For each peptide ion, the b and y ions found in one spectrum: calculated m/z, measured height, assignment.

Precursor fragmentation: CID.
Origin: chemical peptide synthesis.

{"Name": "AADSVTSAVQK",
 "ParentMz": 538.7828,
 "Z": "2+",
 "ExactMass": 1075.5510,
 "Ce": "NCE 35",
 "x": [258.11,275.17,345.14,374.24,410.23,444.21,445.28,467.75,503.26,532.31,545.26,632.29,633.36,703.33,732.43,802.39,819.46,930.45,934.48],
 "relInt": [90,50,60,60,10,300,150,60,20,190,20,60,999,30,120,60,80,60,110],
 "assignment": ["b3","y2","b4","y3","y8++","b5","y4","y9++","y10++","y5","b6","b7","y6","b8","y7","b9","y8","b10","y9"]}

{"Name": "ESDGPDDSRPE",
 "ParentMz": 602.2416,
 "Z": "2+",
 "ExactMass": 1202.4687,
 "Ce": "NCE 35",
 "x": [217.08,245.11,332.11,359.65,389.13,401.21,408.18,436.69,480.19,486.18,488.25,494.20,528.72,537.72,716.24,718.30,803.27,815.35,872.37,959.37,987.40],
 "relInt": [30,999,140,80,20,320,370,320,100,10,959,440,80,90,80,150,30,360,220,250,130],
 "assignment": ["b2","y2","b3","y6++","b4","y3","y7++","y8++","b9++","b5","y4","y9++","b10++","y10++","b7","y6","b8","y7","y8","b9","y9"]}

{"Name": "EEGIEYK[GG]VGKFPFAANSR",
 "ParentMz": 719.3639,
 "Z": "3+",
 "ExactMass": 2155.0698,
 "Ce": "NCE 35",
 "x": [259.09,316.11,333.17,376.19,381.70,429.20,447.23,455.23,518.27,519.28,547.79,558.24,597.32,624.32,665.34,697.85,746.38,762.39,799.93,819.91,855.43,864.45,890.95,909.46,920.99,949.50,963.44,1062.51,1094.57,1119.53,1247.63,1394.70],
 "relInt": [10,20,10,20,430,20,80,180,160,90,190,20,100,110,170,230,40,999,190,60,60,290,10,360,30,190,20,40,10,20,20,40],
 "assignment": ["b2","b3","y6++","y3","y7++","b4","y4","y8++","y5","y9++","y10++","b5","y11++","b10++","y6","b11++","b12++","y7","y13++","b13++","b14++","y14++","b15++","y8","y15++","y16++","b7","b8","y10","b9","b10","b11"]}

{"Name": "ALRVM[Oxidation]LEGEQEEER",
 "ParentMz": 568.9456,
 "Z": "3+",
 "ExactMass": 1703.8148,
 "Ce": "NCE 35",
 "x": [175.12,185.13,294.17,304.16,341.23,345.66,350.71,410.18,415.23,433.20,438.69,440.30,443.74,503.21,508.27,559.75,562.25,587.33,633.27,636.82,682.80,690.31,700.42,701.34,760.85,765.86,819.35,829.46,876.37,886.48,1005.41,1015.52,1118.50],
 "relInt": [50,33,67,183,67,266,183,50,999,350,266,83,200,100,749,283,533,183,17,433,50,599,200,133,117,200,100,516,682,67,67,200,33],
 "assignment": ["y1","b2","b5++","y2","b3","y5++","b6++","y6++","b7++","y3","y7++","b4","b8++","y8++","b9++","y9++","y4","b5","y10++","b11++","y11++","y5","b6","b12++","y12++","b13++","y6","b7","y7","b8","y8","b9","y9"]}

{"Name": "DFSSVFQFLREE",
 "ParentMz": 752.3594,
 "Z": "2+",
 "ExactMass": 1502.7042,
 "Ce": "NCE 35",
 "x": [263.10,277.10,350.13,433.20,437.17,536.24,546.29,614.31,621.31,678.83,683.30,693.36,694.85,811.36,821.42,958.43,968.48,1067.55,1071.51,1154.58,1227.62,1241.62,1356.66],
 "relInt": [30,110,40,999,20,160,300,250,120,490,140,380,100,130,330,150,719,100,809,110,919,80,90],
 "assignment": ["b2","y2","b3","y3","b4","b5","y4","b10++","y10++","b11++","b6","y5","y11++","b7","y6","b8","y7","y8","b9","y9","b10","y10","b11"]}

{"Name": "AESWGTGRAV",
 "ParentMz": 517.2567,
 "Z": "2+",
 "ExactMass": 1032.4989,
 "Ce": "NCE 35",
 "x": [189.12,201.09,288.12,345.22,373.70,402.25,417.22,423.20,458.72,474.20,481.74,503.29,531.22,560.32,632.27,689.29,746.39,833.43,845.39,916.43],
 "relInt": [60,180,120,50,60,300,420,70,669,230,140,410,40,999,140,100,340,500,170,100],
 "assignment": ["y2","b2","b3","y3","y7++","y4","y8++","b8++","b9++","b4","y9++","y5","b5","y6","b6","b7","y7","y8","b8","b9"]}